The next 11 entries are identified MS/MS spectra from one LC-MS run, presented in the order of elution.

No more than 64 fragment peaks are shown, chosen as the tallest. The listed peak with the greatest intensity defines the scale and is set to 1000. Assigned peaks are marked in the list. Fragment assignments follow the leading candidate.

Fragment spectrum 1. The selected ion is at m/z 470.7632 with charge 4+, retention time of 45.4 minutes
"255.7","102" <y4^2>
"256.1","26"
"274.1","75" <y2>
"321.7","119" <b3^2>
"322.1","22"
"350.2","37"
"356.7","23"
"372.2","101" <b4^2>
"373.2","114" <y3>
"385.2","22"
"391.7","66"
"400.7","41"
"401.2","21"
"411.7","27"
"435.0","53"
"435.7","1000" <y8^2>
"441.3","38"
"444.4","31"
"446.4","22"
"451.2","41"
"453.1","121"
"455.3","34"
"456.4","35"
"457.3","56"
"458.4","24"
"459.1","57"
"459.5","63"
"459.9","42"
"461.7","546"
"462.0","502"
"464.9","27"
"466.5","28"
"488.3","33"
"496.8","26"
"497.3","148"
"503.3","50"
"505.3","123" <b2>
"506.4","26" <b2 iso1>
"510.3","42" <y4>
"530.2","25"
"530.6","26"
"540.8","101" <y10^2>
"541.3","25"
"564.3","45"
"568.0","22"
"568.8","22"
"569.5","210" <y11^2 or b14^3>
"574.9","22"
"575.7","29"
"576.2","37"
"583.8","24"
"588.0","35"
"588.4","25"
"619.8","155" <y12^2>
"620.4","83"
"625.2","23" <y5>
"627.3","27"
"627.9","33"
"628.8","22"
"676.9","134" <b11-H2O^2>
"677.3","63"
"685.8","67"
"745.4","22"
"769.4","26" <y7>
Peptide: [TMTpro]-TVHTGPLTGSDHVVR, 0.99

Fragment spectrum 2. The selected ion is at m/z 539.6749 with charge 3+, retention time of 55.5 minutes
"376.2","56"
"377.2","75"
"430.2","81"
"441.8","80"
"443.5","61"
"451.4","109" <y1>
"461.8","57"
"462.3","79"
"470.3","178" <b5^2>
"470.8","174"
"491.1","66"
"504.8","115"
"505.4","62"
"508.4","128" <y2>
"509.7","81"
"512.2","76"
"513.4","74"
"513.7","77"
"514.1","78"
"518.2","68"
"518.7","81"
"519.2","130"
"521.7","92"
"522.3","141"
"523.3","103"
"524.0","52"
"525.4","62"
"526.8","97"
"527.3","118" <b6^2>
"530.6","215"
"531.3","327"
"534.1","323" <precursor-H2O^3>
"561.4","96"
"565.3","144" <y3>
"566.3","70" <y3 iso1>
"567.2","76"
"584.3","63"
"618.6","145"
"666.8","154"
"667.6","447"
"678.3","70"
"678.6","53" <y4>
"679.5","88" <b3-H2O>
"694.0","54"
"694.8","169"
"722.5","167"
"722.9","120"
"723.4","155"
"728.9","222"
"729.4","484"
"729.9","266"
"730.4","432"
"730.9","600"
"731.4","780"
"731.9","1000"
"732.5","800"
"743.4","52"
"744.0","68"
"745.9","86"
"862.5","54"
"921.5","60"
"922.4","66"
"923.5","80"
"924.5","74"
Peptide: [TMTpro]-RVHLELGGK[TMTpro], 0.90

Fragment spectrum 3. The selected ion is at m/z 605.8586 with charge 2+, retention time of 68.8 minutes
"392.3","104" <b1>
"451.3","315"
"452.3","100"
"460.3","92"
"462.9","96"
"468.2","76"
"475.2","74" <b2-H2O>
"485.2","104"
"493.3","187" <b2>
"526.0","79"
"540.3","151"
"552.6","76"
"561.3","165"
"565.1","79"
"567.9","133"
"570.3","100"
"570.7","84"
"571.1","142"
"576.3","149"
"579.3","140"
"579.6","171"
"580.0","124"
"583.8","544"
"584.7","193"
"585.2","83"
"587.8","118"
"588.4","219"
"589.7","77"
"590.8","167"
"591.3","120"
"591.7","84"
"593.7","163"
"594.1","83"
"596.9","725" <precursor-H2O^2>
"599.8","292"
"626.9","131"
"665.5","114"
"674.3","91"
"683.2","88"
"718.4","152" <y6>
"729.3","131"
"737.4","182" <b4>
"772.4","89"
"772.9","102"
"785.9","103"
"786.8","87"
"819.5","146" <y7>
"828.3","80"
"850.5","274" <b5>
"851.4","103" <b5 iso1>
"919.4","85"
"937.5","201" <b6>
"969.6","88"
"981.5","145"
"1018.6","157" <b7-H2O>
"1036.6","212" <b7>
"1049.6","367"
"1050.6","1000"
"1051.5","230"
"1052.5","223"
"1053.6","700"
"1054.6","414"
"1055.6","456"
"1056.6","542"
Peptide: [TMTpro]-STPFLSVR, 0.99

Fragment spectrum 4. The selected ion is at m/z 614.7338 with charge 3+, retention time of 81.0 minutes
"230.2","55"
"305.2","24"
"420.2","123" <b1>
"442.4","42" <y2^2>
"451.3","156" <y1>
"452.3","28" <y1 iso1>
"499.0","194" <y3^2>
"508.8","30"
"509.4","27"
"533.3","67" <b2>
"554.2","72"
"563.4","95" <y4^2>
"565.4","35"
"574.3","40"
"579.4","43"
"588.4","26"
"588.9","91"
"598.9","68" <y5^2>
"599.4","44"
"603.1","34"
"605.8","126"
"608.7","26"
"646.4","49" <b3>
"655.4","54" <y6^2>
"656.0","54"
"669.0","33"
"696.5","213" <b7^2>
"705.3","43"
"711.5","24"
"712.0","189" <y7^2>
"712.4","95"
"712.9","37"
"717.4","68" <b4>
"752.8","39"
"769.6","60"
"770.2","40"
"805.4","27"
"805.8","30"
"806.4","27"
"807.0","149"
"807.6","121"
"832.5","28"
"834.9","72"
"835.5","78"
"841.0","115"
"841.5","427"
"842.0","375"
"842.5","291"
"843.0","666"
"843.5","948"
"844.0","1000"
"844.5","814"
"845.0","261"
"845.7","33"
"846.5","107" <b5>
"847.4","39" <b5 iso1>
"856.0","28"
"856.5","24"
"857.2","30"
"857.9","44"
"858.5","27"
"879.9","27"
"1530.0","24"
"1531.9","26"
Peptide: [TMTpro]-DILAELK[TMTpro]K[TMTpro], 0.90

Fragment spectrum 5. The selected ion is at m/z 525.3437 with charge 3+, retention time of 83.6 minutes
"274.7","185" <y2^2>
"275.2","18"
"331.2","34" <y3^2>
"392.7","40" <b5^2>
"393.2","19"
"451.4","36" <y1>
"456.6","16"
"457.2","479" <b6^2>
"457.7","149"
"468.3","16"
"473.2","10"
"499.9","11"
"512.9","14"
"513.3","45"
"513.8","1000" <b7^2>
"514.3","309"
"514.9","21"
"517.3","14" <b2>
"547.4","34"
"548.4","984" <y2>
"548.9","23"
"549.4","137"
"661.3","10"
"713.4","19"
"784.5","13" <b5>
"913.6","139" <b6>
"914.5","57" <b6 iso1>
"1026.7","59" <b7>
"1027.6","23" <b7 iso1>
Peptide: [TMTpro]-VLPVAELPK[TMTpro], 0.99

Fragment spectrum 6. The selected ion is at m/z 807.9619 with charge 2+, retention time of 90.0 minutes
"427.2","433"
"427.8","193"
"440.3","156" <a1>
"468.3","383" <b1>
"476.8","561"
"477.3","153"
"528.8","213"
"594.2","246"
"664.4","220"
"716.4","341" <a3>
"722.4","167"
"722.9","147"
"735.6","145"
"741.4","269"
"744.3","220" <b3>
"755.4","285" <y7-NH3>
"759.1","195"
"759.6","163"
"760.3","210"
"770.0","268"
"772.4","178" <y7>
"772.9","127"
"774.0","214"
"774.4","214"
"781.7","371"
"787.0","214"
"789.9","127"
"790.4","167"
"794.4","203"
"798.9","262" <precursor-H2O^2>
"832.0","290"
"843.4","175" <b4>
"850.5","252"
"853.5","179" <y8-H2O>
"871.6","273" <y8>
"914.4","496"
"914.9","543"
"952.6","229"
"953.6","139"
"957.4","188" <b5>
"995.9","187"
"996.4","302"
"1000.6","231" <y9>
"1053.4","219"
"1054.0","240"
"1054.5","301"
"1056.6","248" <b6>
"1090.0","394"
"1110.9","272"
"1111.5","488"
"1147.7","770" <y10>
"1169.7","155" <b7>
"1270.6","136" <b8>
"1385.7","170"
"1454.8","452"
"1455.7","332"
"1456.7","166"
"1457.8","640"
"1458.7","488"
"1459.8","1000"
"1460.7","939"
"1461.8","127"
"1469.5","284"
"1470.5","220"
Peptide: [TMTpro]-YFEVNVLTAVR, 0.99

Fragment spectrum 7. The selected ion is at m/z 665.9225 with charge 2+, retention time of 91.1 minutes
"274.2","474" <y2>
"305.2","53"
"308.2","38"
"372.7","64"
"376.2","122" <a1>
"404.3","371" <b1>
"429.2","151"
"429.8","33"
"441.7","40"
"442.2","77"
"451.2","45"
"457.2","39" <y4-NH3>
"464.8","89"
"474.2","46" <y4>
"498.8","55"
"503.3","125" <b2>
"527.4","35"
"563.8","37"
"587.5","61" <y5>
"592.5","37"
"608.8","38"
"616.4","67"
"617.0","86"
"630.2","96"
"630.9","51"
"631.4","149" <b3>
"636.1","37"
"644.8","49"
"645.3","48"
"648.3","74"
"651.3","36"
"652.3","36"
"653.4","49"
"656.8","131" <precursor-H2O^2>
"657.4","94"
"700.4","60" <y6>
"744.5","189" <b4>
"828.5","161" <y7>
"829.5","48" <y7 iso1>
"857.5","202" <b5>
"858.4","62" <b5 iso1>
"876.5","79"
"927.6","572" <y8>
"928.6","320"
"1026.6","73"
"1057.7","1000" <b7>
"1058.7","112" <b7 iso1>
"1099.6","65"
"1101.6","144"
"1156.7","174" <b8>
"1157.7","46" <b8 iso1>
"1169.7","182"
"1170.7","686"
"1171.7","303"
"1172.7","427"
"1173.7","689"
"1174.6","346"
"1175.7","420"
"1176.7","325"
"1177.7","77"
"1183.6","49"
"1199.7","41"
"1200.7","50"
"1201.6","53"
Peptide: [TMTpro]-VVQLLAEVR, 0.99

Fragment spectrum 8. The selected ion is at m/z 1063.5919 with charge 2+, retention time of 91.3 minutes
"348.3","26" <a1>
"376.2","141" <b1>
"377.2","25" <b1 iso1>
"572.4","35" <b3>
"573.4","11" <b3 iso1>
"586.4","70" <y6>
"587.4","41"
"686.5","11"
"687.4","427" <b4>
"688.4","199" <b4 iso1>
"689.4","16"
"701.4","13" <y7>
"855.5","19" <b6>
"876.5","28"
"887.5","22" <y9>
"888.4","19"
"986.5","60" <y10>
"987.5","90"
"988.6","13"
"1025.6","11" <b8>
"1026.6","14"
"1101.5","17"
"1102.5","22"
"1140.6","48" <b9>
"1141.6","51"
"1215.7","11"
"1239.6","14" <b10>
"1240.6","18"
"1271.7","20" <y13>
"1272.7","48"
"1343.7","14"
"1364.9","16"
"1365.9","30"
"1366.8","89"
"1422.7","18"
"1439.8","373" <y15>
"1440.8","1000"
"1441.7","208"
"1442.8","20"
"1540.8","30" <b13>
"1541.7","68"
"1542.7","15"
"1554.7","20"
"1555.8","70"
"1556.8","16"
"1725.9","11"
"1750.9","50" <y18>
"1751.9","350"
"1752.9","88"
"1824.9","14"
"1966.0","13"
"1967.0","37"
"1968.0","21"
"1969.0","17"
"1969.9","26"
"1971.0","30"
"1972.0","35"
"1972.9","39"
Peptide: [TMTpro]-APVDPAGLDVSVDALVAGR, 0.99

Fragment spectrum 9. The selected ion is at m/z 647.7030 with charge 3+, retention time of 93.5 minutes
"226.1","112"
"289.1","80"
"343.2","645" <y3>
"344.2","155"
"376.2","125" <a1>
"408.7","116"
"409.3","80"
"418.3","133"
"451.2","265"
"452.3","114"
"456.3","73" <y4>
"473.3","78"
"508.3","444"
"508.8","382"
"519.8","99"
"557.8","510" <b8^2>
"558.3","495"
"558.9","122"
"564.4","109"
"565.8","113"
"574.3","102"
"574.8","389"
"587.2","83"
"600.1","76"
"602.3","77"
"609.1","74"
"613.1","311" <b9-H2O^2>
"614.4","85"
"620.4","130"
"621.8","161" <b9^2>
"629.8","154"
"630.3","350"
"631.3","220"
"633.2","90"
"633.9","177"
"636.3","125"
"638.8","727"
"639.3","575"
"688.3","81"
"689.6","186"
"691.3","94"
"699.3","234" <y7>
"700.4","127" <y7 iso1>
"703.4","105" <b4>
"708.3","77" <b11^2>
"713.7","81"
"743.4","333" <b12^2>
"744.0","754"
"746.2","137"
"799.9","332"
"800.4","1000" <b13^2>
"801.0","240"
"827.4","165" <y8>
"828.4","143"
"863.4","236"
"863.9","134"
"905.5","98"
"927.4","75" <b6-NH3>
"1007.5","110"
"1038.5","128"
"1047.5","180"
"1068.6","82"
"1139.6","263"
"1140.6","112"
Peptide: [TMTpro]-VALDIQAVQGDALPQV, 0.90

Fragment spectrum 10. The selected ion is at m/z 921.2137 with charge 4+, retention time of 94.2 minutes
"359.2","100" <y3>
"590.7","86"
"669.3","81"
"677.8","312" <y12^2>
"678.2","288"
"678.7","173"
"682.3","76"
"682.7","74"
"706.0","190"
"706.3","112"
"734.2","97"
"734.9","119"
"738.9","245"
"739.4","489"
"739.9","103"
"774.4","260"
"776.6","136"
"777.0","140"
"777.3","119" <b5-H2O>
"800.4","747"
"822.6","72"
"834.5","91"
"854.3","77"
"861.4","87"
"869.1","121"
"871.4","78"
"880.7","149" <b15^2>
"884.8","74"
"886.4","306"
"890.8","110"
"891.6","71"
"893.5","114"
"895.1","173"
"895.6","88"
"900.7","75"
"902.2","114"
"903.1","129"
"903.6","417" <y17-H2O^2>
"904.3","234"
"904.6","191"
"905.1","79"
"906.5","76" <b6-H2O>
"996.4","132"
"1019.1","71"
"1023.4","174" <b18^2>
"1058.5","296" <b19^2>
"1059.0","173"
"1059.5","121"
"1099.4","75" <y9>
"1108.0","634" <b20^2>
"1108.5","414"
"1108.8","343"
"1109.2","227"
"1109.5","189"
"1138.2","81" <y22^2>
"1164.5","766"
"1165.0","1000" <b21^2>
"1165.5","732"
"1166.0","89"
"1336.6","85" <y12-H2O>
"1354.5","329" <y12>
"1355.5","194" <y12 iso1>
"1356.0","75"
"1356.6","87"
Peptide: [TMTpro]-TNAFGEAAIDLSAGHVGEAVLPGTFVDYESSPR, 0.90

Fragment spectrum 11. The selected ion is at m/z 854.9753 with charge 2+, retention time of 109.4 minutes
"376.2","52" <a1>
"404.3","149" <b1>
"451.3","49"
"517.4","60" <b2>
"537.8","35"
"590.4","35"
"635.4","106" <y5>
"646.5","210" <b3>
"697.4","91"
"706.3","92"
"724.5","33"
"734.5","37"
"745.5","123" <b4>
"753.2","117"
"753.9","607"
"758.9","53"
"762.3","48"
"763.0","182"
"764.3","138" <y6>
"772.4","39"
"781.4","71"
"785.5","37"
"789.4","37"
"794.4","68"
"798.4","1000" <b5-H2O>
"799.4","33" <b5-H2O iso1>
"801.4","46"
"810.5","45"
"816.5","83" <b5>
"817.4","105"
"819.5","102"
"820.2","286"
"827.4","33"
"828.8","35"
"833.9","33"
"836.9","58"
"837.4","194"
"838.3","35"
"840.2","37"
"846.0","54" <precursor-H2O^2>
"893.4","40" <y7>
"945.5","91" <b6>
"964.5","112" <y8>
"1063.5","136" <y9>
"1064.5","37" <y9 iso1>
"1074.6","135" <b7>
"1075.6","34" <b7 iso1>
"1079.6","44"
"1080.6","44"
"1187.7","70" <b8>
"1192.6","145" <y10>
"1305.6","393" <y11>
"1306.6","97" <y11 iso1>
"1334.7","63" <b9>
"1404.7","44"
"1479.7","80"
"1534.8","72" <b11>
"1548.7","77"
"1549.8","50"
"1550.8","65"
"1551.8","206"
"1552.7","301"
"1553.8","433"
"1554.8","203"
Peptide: [TMTpro]-VLEVAEELFAER, 0.99

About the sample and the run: Species of origin: Streptomyces formicae. Sample details: material: whole-cell biomass; medium: SFM agar; time: 5 days growth. Cleavage enzyme: trypsin. Spectra were recorded on Orbitrap Eclipse using CID fragmentation. Fragment tolerance: 0.5 m/z.